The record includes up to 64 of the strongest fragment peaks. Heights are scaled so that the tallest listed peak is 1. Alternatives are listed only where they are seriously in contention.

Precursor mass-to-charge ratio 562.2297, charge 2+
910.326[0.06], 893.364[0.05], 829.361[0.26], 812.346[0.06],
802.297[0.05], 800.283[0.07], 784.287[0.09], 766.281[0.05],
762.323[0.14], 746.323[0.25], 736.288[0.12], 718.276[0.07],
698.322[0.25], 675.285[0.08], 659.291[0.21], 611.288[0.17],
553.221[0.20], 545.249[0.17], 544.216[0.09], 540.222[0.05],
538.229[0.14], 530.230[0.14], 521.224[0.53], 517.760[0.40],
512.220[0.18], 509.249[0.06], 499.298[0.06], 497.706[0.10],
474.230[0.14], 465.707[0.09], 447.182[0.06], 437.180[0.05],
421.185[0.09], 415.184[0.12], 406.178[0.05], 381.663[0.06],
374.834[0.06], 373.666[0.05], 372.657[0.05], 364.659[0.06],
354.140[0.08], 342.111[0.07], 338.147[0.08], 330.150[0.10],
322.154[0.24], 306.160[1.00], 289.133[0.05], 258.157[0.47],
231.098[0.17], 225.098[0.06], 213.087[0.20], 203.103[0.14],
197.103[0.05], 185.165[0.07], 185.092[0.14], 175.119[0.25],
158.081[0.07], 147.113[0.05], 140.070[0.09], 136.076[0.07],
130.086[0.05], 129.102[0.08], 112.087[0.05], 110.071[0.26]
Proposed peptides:
1. ETMSHTDM(+15.99)R [80%]
2. ETM(+15.99)SHTDMR [20%]
Peak annotations for the leading candidate:
258.16	y2-CH4SO
829.36	y7-CH4SO
110.07	immonium H
698.32	y6-CH4SO
175.12	y1
322.15	y2
553.22	p-H2O^2
213.09	b2-H2O
611.29	y5-CH4SO
231.10	b2
203.10	a2
538.23	y4
530.23	p-CH4SO^2
762.32	y6
474.23	y4-CH4SO
415.18	y7-CH4SO^2
497.71	y8^2
784.29	b7-H2O
465.71	y8-CH4SO^2
675.29	y5
338.15	y5^2
354.14	int HTD
447.18	y7^2
381.66	y6^2
112.09	immonium R-NH3
802.30	b7
893.36	y7
437.18	y3
372.66	y6-H2O^2

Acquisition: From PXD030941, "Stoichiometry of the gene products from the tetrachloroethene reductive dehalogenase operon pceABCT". Sample species: Dehalobacter restrictus. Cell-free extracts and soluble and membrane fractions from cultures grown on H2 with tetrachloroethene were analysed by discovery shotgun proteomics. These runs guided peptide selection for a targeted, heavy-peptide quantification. Sonication lysis, ultracentrifugation into soluble and membrane fractions, RapiGest, reduction/alkylation, Trypsin/LysC digestion, C18 stage tip; nanoLC C18 150 min gradient on Orbitrap Exploris 480, DDA top10 HCD. Digestion protease: trypsin. Recorded with HCD fragmentation (instrument: Orbitrap Exploris 480).